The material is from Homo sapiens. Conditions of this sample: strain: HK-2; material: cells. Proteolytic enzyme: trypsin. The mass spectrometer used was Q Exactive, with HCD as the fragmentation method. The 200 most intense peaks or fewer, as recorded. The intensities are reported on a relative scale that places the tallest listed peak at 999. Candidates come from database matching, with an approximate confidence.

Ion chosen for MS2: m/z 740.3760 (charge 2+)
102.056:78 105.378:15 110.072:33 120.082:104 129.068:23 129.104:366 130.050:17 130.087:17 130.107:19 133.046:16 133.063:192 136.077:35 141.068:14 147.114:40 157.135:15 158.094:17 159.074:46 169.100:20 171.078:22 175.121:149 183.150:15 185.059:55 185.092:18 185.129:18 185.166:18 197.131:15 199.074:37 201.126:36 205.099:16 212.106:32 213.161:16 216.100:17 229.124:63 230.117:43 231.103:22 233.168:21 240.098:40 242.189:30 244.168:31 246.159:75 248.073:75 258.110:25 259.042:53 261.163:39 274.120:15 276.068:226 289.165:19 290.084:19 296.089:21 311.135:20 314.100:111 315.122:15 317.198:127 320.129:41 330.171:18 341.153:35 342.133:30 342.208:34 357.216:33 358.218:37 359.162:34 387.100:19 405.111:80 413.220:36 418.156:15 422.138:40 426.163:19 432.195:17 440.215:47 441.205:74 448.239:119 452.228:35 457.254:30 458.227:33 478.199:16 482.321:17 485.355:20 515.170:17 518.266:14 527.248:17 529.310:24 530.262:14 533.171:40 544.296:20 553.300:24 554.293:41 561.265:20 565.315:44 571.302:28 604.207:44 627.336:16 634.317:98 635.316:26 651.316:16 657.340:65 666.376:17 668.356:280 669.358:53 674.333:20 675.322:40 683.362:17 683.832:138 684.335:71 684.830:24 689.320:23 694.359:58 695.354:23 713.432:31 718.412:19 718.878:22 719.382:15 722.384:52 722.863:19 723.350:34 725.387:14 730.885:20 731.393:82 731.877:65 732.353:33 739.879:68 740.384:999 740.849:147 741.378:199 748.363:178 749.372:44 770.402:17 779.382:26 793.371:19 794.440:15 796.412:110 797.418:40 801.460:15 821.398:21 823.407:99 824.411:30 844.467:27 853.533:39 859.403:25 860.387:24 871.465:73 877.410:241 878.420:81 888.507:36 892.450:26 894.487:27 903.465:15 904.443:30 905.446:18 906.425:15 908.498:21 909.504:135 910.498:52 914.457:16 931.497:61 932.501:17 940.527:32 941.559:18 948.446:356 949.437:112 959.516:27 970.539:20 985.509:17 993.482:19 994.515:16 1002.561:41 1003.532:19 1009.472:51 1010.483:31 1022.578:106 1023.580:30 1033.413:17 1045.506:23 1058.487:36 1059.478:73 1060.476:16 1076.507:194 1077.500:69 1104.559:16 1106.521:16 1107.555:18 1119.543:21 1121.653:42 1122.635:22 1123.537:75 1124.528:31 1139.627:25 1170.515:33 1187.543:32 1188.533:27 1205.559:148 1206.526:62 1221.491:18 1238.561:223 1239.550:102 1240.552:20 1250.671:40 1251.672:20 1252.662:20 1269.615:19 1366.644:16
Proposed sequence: IKDNWEELYNR (almost certain)
Mods: none
Formula: C66H98N18O21
Calculated monoisotopic mass: 1478.7154 Da
Bond coverage: 10 of 10
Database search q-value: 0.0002
Protein match: Puromycin-sensitive aminopeptidase (NPEPPS, P55786)
Species: Homo sapiens
Observed mass: 1478.737 Da
Residues the ladder does not order: none
Marked peaks: 175.12 -> y1; 289.17 -> y2; 452.23 -> y3; 565.32 -> y4; 694.36 -> y5; 823.41 -> y6; 1009.47 -> y7; 1123.54 -> y8; 1238.56 -> y9; 1366.64 -> y10; 683.83 -> y10(2+); 242.19 -> b2; 357.22 -> b3; 657.34 -> b5; 458.23 -> b7(2+); 158.09 -> y1-NH3; 1106.52 -> y8-NH3; 675.32 -> y10-NH3(2+); 102.06 -> immonium E; 136.08 -> immonium Y; 684.34 -> y10(2+) isotope; 824.41 -> y6 isotope; 1010.48 -> y7 isotope